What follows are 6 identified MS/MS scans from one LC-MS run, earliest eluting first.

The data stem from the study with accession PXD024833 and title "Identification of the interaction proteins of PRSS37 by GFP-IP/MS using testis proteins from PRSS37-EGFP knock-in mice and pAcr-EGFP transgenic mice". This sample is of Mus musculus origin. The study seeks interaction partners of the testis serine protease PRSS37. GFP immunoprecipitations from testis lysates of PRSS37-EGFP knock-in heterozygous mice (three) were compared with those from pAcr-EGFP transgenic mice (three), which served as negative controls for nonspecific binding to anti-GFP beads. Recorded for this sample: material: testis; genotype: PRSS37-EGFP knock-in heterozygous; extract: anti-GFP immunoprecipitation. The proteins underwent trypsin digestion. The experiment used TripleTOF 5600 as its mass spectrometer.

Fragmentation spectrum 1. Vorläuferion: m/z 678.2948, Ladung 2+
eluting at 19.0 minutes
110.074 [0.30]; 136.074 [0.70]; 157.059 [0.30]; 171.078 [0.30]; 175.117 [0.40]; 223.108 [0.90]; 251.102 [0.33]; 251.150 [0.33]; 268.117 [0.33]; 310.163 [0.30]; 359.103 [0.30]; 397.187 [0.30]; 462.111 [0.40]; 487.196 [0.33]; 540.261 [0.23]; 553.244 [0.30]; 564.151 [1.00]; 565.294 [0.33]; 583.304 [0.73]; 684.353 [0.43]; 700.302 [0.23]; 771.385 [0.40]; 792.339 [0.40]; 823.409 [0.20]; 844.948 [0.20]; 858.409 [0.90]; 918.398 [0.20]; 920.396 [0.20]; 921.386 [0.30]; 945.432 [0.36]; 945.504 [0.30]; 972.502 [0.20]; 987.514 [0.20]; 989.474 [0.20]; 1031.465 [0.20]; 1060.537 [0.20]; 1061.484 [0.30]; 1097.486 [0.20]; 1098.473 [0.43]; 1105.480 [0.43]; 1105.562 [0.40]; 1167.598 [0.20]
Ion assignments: 583.304 [y5]; 684.353 [y6 +T]; 771.385 [y7 +S]; 858.409 [y8 +S]; 1105.480 [y10 +C[+57.0215]S]; 553.244 [y10++]; 251.102 [b2 +SY]; 565.294 [y5-H2O]; 223.108 [a2]; 136.074 [imm. Y]
Best candidate: SYC[+57.0215]SSSTSVSYK
Assignment confidence: highly likely, 90%

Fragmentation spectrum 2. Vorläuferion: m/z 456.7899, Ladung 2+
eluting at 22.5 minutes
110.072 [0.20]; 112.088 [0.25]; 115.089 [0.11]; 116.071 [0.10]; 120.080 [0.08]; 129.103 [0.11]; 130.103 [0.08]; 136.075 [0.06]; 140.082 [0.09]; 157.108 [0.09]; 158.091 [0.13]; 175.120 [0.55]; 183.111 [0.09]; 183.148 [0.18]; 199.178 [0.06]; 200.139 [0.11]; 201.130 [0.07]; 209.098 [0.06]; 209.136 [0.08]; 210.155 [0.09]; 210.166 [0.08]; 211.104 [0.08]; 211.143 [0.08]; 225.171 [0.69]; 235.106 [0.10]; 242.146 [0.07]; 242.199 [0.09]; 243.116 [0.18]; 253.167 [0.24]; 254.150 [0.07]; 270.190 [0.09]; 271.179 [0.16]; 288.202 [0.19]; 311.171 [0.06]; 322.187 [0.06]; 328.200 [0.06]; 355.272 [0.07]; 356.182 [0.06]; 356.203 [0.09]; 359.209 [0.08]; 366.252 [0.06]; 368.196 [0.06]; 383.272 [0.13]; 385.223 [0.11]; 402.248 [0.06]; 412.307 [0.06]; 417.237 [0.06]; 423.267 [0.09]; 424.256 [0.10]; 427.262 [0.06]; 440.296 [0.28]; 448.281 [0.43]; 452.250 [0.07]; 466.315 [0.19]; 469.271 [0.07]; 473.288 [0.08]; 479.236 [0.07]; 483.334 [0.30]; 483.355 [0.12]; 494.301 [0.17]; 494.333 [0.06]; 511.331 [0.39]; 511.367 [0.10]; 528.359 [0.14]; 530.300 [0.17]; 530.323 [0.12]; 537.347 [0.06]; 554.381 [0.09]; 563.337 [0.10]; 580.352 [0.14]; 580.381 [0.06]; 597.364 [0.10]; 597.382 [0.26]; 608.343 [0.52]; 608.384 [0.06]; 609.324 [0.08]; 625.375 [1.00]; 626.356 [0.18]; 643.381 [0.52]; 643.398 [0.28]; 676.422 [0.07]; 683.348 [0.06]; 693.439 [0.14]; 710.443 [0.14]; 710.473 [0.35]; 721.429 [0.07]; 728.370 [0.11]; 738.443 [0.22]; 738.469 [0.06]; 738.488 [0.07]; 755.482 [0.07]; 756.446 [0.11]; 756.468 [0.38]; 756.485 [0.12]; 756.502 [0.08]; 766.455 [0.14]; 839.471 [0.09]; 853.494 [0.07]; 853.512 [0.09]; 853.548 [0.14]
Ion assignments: 175.120 [y1 +R]; 288.202 [y2 +I]; 402.248 [y3 +N]; 473.288 [y4 +A]; 530.300 [y5 +G]; 643.381 [y6 +L]; 756.468 [y7 +L]; 270.190 [b2 +RL]; 383.272 [b3 +L]; 440.296 [b4 +G]; 511.331 [b5 +A]; 625.375 [b6 +N]; 738.469 [b7 +I]; 157.108 [y1-H2O]; 158.091 [y1-NH3]; 271.179 [y2-NH3]; 385.223 [y3-NH3]; 626.356 [y6-NH3]; 253.167 [b2-NH3]; 366.252 [b3-NH3]; 423.267 [b4-NH3]; 494.301 [b5-NH3]; 608.343 [b6-NH3]; 721.429 [b7-NH3]; 242.199 [a2]; 483.334 [a5]; 597.382 [a6]; 448.281 [precursor-NH3++]; 242.146 [int. LGA]; 112.088 [imm. R-NH3]
Best candidate: RLLGANIR
Assignment confidence: almost certain, 99%

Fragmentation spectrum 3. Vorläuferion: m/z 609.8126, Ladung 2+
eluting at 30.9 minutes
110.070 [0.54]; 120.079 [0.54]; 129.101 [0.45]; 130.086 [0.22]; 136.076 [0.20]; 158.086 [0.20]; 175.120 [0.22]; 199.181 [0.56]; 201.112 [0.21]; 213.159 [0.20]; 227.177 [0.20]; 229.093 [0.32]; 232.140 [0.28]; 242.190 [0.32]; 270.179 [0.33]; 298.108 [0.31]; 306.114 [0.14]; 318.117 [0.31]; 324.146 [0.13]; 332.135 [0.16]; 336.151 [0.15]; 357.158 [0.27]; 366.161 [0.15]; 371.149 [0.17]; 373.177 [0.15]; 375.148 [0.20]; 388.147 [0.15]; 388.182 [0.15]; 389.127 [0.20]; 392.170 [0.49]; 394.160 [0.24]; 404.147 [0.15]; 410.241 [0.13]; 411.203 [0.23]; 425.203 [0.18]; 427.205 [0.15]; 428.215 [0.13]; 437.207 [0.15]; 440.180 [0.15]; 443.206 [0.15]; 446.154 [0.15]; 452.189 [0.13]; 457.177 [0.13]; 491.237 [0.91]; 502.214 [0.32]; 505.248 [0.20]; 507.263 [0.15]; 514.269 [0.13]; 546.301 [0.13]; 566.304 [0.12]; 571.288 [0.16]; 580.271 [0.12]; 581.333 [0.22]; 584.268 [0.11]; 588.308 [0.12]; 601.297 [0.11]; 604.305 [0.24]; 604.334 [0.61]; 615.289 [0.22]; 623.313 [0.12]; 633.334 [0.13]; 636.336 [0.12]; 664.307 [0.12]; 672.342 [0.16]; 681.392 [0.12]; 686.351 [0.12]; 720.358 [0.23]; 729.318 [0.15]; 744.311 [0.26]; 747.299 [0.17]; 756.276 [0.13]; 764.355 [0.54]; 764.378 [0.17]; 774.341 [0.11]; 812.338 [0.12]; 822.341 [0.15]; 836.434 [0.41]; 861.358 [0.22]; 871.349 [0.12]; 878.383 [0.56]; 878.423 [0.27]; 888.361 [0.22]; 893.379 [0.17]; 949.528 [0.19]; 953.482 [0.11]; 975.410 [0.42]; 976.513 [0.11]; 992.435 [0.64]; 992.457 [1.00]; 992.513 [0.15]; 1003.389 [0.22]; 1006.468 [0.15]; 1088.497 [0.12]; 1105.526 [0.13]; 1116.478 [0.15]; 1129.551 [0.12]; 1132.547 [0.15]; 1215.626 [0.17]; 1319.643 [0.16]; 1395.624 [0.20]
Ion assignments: 175.120 [y1 +R]; 232.140 [y2 +G]; 392.170 [y3 +C[+57.0215]]; 491.237 [y4 +V]; 604.334 [y5 +L]; 764.355 [y6 +C[+57.0215]]; 878.383 [y7 +N]; 992.435 [y8 +N]; 1105.526 [y9 +I]; 227.177 [b2 +LI]; 615.289 [b5 +NNC[+57.0215]]; 375.148 [y3-NH3]; 861.358 [y7-NH3]; 975.410 [y8-NH3]; 1088.497 [y9-NH3]; 199.181 [a2]; 601.297 [precursor-NH3++]
Best candidate: LINNC[+57.0215]LVC[+57.0215]GR
Assignment confidence: almost certain, 99%

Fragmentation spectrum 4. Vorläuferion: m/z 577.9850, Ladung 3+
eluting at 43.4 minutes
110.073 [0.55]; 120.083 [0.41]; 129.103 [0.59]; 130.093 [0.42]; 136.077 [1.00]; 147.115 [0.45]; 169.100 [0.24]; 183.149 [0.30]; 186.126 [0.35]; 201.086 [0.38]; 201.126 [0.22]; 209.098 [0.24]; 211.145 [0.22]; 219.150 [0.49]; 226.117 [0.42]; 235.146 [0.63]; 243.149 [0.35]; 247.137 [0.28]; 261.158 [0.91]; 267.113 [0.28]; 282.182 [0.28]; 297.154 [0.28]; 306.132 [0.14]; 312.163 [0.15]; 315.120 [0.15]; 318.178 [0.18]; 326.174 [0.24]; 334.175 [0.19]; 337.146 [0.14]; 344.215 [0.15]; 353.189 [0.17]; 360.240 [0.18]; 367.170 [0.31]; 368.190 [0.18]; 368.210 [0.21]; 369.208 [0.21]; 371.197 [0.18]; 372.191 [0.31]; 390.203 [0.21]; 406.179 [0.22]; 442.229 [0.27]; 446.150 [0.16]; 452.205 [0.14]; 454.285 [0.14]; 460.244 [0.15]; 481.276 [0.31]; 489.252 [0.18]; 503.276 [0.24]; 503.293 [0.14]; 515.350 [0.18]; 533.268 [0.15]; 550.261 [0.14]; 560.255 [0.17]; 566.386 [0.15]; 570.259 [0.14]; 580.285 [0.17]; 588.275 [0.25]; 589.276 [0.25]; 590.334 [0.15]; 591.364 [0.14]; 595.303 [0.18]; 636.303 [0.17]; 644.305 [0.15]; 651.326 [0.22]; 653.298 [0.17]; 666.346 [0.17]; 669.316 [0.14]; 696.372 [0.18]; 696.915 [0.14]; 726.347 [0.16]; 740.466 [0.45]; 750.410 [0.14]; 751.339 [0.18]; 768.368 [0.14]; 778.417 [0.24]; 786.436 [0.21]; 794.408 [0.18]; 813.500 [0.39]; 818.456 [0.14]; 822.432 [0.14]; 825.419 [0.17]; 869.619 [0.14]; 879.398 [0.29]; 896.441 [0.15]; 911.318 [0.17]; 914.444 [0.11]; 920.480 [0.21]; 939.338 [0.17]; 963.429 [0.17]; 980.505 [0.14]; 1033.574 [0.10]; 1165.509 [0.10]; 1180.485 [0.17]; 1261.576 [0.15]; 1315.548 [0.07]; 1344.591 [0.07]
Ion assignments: 147.115 [y1 +K]; 515.350 [y5]; 740.466 [y7 +PQ]; 588.275 [b5]; 751.339 [b6 +Y]; 879.398 [b7 +Q]; 129.103 [y1-H2O]; 570.259 [b5-H2O]; 367.170 [b6-H2O++]; 636.303 [b11-NH3++]; 136.077 [imm. Y]
Best candidate: KPM[+15.9949]TNYQIPQAALLK
Assignment confidence: highly likely, 90%

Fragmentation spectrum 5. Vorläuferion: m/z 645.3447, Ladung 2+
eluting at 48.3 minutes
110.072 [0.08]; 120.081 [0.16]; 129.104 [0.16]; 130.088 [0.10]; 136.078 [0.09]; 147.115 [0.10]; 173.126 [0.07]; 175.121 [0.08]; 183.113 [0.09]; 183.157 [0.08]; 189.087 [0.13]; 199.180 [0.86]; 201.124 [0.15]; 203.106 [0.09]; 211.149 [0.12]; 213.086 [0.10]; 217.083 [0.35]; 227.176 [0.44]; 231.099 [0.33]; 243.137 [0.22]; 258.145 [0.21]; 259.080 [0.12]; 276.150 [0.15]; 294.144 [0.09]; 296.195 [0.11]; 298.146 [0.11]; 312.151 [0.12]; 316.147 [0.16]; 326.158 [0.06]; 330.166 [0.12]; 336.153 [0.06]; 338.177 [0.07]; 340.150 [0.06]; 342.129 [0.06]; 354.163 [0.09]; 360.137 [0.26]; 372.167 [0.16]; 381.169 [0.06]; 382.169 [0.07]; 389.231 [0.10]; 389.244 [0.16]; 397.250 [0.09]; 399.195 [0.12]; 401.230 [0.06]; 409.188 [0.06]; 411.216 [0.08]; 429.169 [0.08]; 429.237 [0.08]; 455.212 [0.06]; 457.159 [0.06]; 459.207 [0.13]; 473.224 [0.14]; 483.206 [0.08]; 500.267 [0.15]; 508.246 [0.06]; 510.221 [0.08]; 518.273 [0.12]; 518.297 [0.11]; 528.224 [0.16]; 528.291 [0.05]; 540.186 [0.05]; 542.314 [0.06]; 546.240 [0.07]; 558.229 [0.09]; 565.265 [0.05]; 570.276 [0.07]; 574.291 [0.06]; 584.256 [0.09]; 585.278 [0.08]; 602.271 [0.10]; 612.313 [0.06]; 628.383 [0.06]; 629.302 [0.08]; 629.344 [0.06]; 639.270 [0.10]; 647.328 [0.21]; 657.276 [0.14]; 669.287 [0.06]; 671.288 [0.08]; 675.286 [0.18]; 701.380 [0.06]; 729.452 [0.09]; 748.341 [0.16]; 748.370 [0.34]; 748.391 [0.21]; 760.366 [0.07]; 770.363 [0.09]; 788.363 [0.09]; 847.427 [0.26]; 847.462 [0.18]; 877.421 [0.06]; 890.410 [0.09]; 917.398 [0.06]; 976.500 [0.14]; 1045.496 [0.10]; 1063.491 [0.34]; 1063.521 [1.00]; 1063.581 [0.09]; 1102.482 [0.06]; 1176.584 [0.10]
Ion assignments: 147.115 [y1 +K]; 276.150 [y2 +E]; 389.244 [y3 +L]; 518.273 [y4 +E]; 647.328 [y5 +E]; 748.370 [y6 +T]; 847.427 [y7 +V]; 976.500 [y8 +E]; 1063.521 [y9 +S]; 1176.584 [y10 +L]; 227.176 [b2 +LL]; 542.314 [b5 +SEV]; 130.088 [y1-NH3]; 258.145 [y2-H2O]; 500.267 [y4-H2O]; 629.302 [y5-H2O]; 1045.496 [y9-H2O]; 296.195 [b3-H2O]; 199.180 [a2]; 330.166 [int. LSE]; 429.237 [int. LSEV]; 459.207 [int. EVTE]; 473.224 [int. TEEL]
Best candidate: LLSEVTEELEK
Assignment confidence: almost certain, 99%

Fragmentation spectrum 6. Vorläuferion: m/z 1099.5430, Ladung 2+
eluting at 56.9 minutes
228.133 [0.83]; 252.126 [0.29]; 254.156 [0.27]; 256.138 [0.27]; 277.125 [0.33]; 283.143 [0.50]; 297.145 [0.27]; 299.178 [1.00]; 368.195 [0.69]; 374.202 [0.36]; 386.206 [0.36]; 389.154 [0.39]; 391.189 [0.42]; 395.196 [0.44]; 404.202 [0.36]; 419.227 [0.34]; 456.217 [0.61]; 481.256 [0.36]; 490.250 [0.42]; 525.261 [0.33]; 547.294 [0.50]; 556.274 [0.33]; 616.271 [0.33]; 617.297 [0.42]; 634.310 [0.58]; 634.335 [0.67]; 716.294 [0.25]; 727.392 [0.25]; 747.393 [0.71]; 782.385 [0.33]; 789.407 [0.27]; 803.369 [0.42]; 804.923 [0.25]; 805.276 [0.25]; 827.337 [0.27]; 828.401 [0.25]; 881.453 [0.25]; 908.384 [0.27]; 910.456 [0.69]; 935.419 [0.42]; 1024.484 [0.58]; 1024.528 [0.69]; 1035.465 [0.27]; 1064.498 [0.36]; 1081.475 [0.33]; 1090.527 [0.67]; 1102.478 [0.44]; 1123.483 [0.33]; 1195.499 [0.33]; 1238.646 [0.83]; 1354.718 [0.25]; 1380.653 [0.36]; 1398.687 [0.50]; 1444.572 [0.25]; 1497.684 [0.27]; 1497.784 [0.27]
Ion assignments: 547.294 [y5]; 634.310 [y6 +S]; 747.393 [y7 +I]; 910.456 [y8 +Y]; 1238.646 [y11 +TIN]; 1398.687 [y12 +C[+57.0215]]; 228.133 [b2 +NL]; 386.206 [b4 +AS]; 617.297 [y6-NH3]; 1380.653 [y12-H2O]; 368.195 [b4-H2O]; 1090.527 [precursor-H2O++]
Best candidate: NLASLSDVC[+57.0215]TINYISGNTQK
Assignment confidence: highly likely, 90%